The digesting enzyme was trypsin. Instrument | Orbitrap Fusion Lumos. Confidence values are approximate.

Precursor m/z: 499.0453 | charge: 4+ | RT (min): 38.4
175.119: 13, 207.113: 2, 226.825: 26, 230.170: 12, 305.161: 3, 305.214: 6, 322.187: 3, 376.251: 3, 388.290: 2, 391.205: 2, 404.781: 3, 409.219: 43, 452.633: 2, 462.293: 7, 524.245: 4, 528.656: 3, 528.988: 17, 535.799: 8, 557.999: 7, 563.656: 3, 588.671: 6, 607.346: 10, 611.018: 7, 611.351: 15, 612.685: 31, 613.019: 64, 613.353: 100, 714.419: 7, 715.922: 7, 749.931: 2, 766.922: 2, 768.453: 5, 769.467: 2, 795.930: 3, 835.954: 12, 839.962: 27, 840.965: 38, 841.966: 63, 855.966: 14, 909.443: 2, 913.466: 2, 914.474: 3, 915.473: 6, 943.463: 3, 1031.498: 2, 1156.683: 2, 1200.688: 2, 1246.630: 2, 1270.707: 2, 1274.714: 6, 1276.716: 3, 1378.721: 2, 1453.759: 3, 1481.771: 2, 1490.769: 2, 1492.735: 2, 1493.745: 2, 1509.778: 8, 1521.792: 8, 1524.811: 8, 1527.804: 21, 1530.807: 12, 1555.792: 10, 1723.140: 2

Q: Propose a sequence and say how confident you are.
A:
1) [TMTpro]-AK[TMTpro]DK[TMTpro]NDSFR, firm, 99%

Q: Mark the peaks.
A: y1 (175.119), y2-17 (305.161), tag ion (305.214), y2 (322.187), b1 (376.251), y3-18 (391.205), b2^2+ (404.781), y3 (409.219), b4^3+ (452.633), b3^2+ (462.293), y4 (524.245), b6^3+ (528.988), y6^2+ (535.799), b7^3+ (557.999)

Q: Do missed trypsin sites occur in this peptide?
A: n = 2; after K2 and K4.

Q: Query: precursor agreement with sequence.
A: With a calculated m/z of 499.0466, the error comes to -2.7 ppm.